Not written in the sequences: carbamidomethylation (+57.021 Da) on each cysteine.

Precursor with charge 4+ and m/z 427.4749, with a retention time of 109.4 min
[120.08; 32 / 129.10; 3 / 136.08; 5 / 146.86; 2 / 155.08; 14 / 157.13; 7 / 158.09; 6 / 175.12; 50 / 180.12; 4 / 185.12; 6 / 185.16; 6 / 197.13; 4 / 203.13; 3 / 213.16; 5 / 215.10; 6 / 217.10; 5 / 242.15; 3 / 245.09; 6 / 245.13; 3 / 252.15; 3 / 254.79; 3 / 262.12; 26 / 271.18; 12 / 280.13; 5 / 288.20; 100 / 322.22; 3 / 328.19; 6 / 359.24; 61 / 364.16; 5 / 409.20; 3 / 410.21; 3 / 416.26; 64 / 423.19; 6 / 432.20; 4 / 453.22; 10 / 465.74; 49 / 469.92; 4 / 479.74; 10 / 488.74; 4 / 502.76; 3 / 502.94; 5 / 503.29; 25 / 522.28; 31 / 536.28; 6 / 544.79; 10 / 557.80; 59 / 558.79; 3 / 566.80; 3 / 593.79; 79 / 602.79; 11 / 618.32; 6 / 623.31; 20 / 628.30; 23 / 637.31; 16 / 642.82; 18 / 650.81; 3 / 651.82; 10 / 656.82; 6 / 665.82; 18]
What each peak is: 175.12: y1; 288.20: y2; 359.24: y3; 180.12: y3++; 262.12: b2; 158.09: y1-NH3; 271.18: y2-NH3; 245.09: b2-NH3; 665.82: b12-H2O++; 120.08: imm F; 136.08: imm Y
Matches:
1. NFGMPAPEGYRKALR: 0.90
PTMs: none
Theoretical neutral mass: 1705.8722 Da
Error: -1.0 ppm
Explained intensity: 35%
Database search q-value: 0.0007
Protein: Acetyl-coenzyme A carboxylase carboxyl transferase subunit alpha (accA, P0ABD6)

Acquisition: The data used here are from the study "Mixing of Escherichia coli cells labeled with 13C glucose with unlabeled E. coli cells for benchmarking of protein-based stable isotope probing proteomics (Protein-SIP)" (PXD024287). Taxonomy: Escherichia coli. Sample conditions: strain: K-12; material: cell pellet; medium: M9 minimal medium with glucose. For digestion, trypsin was used. Instrument and fragmentation method: Q Exactive Plus, HCD.